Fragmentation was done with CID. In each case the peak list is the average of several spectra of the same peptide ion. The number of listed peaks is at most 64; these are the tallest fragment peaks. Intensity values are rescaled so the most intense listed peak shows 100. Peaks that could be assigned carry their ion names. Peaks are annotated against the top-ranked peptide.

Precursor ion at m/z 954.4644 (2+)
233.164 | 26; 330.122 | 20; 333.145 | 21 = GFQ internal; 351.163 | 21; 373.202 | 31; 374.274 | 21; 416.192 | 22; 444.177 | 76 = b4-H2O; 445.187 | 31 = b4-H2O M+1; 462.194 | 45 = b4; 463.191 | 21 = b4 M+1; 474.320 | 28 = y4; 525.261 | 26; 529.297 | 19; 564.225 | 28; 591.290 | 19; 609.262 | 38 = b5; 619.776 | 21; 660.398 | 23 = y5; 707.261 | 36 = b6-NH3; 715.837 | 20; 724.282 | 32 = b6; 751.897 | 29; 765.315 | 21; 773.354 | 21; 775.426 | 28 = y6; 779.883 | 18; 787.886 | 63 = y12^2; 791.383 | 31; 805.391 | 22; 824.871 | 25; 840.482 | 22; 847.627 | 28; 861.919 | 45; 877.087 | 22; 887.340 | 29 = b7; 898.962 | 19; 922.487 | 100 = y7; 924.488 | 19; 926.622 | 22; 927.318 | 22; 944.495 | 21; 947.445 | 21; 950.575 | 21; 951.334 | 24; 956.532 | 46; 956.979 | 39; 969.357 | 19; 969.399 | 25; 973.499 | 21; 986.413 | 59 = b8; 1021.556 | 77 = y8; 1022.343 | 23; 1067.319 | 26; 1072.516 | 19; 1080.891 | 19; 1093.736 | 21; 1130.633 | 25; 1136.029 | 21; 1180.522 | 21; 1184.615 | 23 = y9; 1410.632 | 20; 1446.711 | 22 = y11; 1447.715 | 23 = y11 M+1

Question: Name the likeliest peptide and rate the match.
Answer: EGFQFDYVFDWTILK 0.98

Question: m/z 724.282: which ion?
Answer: m/z 724.282 is labelled b6, which refers to the first 6 residues (EGFQFD), charge 1+.

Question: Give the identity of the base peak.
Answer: The peak at m/z 922.487 belongs to y7, i.e. the last 7 residues (FDWTILK), charge 1+.